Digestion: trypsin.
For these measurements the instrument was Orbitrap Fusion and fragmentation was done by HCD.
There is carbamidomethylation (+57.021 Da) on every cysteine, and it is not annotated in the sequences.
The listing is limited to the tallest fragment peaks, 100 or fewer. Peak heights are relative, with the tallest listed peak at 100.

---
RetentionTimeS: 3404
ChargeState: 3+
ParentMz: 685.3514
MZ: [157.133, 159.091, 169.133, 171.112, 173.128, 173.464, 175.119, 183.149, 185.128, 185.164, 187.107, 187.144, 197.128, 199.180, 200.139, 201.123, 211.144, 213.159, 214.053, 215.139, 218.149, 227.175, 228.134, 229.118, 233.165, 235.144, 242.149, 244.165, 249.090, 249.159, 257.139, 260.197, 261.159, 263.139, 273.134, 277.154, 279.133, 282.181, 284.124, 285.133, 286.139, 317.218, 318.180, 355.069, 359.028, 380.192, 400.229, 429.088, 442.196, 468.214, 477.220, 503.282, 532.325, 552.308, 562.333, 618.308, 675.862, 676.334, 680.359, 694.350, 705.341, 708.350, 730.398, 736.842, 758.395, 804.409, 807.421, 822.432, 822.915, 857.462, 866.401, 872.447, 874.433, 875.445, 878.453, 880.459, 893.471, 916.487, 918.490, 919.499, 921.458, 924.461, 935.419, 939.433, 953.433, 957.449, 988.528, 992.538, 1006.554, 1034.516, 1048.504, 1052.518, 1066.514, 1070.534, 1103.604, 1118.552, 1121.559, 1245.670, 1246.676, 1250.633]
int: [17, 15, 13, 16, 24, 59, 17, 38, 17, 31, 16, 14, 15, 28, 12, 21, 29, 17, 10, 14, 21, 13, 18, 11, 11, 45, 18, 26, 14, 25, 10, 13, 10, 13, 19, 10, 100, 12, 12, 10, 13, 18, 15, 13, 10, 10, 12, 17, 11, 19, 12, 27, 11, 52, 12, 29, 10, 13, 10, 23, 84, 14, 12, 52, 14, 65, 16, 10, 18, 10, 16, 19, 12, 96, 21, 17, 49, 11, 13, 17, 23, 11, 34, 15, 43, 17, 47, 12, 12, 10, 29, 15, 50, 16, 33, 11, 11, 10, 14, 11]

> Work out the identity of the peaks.
- 218.149: y2 +AK
- 317.218: y3 +V
- 503.282: y5 +GE
- 618.308: y6 +D
- 705.341: y7 +S
- 804.409: y8 +V
- 875.445: y9 +A
- 988.528: y10 +L
- 380.192: b3 +EHL
- 694.350: b6 +SNL
- 866.401: b8 +GD
- 953.433: b9 +S
- 477.220: b9++
- 1066.514: b10 +L
- 1250.633: b12 +LA
- 200.139: y2-H2O
- 201.123: y2-NH3
- 676.334: b6-H2O
- 935.419: b9-H2O
- 468.214: b9-H2O++
- 1048.504: b10-H2O
- 286.139: int. LGD

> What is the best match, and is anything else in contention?
EHLSNLGDSLLAVSDGEVAK
Est. probability: 0.99

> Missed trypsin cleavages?
No, none.

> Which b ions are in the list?
b3, b6, b8, b9, b10 and b12.